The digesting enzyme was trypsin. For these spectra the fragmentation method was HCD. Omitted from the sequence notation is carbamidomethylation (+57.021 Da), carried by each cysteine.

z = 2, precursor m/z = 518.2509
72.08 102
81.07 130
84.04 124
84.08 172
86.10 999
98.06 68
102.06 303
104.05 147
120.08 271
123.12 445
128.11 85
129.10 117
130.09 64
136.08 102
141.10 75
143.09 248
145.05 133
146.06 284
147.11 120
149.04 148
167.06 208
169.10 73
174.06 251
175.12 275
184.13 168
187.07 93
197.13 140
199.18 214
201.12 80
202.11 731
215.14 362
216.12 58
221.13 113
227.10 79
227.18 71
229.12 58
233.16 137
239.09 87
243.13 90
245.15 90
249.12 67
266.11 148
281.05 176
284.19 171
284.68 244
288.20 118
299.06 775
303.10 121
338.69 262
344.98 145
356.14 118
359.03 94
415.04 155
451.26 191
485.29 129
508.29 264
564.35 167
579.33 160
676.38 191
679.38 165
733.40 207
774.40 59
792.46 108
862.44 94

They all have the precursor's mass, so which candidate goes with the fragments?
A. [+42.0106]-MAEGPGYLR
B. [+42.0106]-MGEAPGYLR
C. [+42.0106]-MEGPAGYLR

Answer C: [+42.0106]-MEGPAGYLR. Ion matches (b and y): 6 for A, 8 for B and 11 for C.

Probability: 99%
Marked peaks:
m/z 175.12: y1
m/z 288.20: y2
m/z 451.26: y3
m/z 508.29: y4
m/z 579.33: y5
m/z 676.38: y6
m/z 338.69: y6++
m/z 733.40: y7
m/z 862.44: y8
m/z 174.06: b1
m/z 303.10: b2
m/z 146.06: a1
m/z 84.04: E-H2O immonium
m/z 86.10: L/I immonium
m/z 102.06: E immonium
m/z 104.05: M immonium
m/z 136.08: Y immonium